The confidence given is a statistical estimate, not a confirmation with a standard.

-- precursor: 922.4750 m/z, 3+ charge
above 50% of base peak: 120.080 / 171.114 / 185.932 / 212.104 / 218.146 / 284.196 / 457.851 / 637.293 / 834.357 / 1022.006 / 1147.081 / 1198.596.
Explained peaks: 834.357 -> y7; 637.293 -> y12++; 171.114 -> b2; 284.196 -> b3
Hits:
  GILVTPTYHGNLLIGPDAVNDESVDR (0.60)
Measured neutral mass: 2764.403 Da

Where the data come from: Biological source: Eubacterium maltosivorans. Conditions of this sample: material: cells; medium: basal medium with 2.5 g/L peptone and 2.5 g/L yeast extract; time: late exponential phase. Enzymatic digestion was performed using trypsin. Spectra from Orbitrap Exploris 480, fragmentation method HCD.